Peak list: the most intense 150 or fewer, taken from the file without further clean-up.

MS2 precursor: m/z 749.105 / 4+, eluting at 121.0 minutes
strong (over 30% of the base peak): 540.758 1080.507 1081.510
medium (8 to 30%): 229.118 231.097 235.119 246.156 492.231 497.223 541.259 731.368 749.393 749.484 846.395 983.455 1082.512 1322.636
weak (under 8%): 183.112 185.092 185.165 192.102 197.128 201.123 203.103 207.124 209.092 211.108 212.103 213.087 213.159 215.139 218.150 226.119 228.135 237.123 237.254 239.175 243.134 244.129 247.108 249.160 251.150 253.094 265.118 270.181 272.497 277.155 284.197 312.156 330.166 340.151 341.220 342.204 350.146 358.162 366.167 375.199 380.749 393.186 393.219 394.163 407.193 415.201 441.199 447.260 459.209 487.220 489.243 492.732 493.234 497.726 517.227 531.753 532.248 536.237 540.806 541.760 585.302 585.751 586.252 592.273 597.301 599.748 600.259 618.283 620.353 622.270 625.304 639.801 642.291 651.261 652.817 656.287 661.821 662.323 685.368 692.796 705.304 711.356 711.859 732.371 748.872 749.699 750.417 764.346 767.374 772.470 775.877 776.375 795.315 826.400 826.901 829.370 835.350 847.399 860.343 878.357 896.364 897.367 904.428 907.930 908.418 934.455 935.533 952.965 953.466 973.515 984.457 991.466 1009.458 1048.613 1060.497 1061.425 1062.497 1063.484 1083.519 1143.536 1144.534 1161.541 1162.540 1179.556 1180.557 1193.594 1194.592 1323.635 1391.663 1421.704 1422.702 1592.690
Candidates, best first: {"GIIYDKEDGSTYTEVEIPHDLENEAR": 0.99}
Explained intensity: 75%
Source protein: Elongation factor G (fusA-1, Q8KAG9)
Residues: 192-217
Protein's organism: Chlorobaculum tepidum
Neutral mass: 2992.391 Da
Peak assignments:
- y(2), 246.156
- y(3), 375.199
- y(4), 489.243
- y(5), 618.283
- y(6), 731.368
- y(7), 846.395
- y(8), 983.455
- y(8) 2+, 492.231
- y(9), 1080.507
- y(9) 2+, 540.758
- y(10), 1193.594
- y(10) 2+, 597.301
- y(11), 1322.636
- y(11) 2+, 661.821
- y(12), 1421.704
- y(12) 2+, 711.356
- y(13) 2+, 775.877
- y(14) 2+, 826.400
- y(15) 2+, 907.930
- b(3), 284.197
- b(4), 447.260
- b(8), 934.455
- b(9), 991.466
- b(11), 1179.556
- y(7)-NH3, 829.370
- y(9)-H2O, 1062.497
- y(9)-NH3, 1063.484
- y(9)-H2O 2+, 531.753
- y(9)-NH3 2+, 532.248
- y(11)-H2O 2+, 652.817
- b(10)-H2O, 1060.497
- b(11)-H2O, 1161.541
- internal EV-CO, 201.123
- internal TE-CO, 203.103
- internal PH-CO, 207.124
- internal EV-H2O, 211.108
- internal TE-H2O, 213.087
- internal EI-CO, 215.139
- internal EV, 229.118
- internal TE, 231.097
- internal PH, 235.119
- internal TY-CO, 237.123
- internal EI, 243.134
- internal DK, 244.129
- internal TY-H2O, 247.108
- internal IY-CO, 249.160
- internal HD, 253.094
- internal TY, 265.118
- internal IY, 277.155
- internal TEV-H2O, 312.156
- internal TEV, 330.166
- internal EVE-H2O, 340.151
- internal VEI, 342.204
- internal PHD, 350.146
- internal EVE, 358.162
- internal TYT, 366.167
- internal YTE, 394.163
- internal YDK, 407.193
- internal TEVE, 459.209
- internal YDKE, 536.237
- internal PHDLE, 592.273
- y(8) 2+ isotope, 492.732
- y(8) 2+ 2nd isotope, 493.234
- y(9) 2+ isotope, 541.259
- y(9) 2+ 2nd isotope, 541.760
- y(11) 2+ isotope, 662.323
- y(12) 2+ isotope, 711.859
- y(6) isotope, 732.371
- y(13) 2+ isotope, 776.375
- y(14) 2+ isotope, 826.901
- y(7) isotope, 847.399
- y(8) isotope, 984.457
- y(9) isotope, 1081.510
- y(9) 2nd isotope, 1082.512
- y(9) 3rd isotope, 1083.519
- b(11)-H2O isotope, 1162.540
- b(11) isotope, 1180.557
- y(10) isotope, 1194.592
- y(11) isotope, 1323.635
- y(12) isotope, 1422.702

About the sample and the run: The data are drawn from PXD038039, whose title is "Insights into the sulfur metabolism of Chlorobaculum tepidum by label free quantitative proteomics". Species: Chlorobaculum tepidum TLS. Sample conditions: material: whole cell lysate; time: 40 hours post incubation. Proteins were digested with trypsin. Fragment ions were generated by HCD.